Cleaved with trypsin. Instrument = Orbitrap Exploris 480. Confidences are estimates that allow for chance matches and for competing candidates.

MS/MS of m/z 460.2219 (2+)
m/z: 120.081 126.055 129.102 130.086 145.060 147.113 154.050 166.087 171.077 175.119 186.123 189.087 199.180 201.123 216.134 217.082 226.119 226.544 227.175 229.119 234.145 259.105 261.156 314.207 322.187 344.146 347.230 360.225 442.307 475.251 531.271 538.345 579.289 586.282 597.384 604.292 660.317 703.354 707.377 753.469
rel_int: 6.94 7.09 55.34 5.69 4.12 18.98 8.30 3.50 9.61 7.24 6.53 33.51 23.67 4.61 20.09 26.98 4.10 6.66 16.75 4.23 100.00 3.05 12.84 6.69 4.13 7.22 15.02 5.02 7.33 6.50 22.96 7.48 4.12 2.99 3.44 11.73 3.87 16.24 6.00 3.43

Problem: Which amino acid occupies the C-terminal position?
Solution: K, that is, lysine.

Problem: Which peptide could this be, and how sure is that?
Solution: SEVEDVNK
Estimated probability: 99%
Close rivals: none

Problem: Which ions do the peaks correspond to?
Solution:
129.10	y1-H2O
130.09	y1-NH3
147.11	y1
189.09	a2
217.08	b2
261.16	y2
344.15	internal VED
360.23	y3
475.25	y4
586.28	y5-H2O
604.29	y5

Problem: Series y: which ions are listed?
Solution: y1, y2, y3, y4 and y5.

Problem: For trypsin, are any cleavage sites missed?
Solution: No site was missed.

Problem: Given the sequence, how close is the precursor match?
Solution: Compared with the calculated m/z (460.2220), the error amounts to -0.2 ppm.

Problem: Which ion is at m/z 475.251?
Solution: For m/z 475.251, the assignment is y4: the last 4 residues (DVNK), charge 1+.